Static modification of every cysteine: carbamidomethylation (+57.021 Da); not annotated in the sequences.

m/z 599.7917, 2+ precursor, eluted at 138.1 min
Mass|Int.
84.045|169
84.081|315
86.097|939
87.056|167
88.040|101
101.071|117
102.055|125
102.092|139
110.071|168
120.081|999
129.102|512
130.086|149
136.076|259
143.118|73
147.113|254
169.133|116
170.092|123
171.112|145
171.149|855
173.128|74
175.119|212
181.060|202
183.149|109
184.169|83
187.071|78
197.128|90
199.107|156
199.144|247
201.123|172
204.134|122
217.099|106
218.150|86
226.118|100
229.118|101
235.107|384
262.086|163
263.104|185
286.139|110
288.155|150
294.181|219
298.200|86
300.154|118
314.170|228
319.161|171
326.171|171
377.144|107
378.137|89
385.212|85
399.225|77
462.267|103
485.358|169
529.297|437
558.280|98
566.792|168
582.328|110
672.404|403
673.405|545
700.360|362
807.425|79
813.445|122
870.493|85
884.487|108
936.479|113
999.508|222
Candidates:
- FDDFQNTLAK (0.90)
Elemental formula: C54H79N13O18; Error: +1.9 ppm; Intensity explained: 39%; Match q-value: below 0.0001; Neutral mass: 1197.569 Da
Fragment ions:
Q-NH3 immonium	84.045
K-NH3 immonium	84.081
L/I immonium	86.097
N immonium	87.056
D immonium	88.040
Q immonium	101.071
F immonium	120.081
y1-H2O	129.102
y1-NH3	130.086
y1	147.113
y2-NH3	201.123
y2	218.150
a2	235.107
b2	263.104
y5-NH3	529.297
y8	936.479

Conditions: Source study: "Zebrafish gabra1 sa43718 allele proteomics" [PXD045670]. The sample under study is from Danio rerio. The sample: material: whole brain homogenate. The proteins underwent trypsin digestion. These spectra were measured on Q Exactive.